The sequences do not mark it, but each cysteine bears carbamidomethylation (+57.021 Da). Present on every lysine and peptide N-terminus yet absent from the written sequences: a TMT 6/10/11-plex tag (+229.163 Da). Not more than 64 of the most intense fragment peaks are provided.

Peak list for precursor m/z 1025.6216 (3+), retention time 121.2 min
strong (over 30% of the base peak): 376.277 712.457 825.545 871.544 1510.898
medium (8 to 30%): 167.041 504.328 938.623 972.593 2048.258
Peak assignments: y1 = 376.277 | b5 = 712.457 | b6 = 825.545 | y6 = 871.544 | b7 = 938.623 | y7 = 972.593 | y13 = 1510.898
Ranking: {"LGALQLLSAGAIAGVPAASLVTPADVIK": "90%"}
Mods: only the fixed ones
Precursor mass error: -3.0 ppm
Backbone bonds with an ion: 7 of 27
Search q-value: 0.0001
From protein: Calcium-binding mitochondrial carrier protein Aralar1 (slc25a12, Q6PFM3)
Protein positions: 518-545
Protein's organism: Danio rerio

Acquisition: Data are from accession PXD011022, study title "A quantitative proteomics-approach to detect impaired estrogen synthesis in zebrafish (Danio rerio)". The sample was sourced from Danio rerio. Recorded for this sample: material: testis; time: 21 days exposure. Digested with trypsin. For these measurements the instrument was Q Exactive.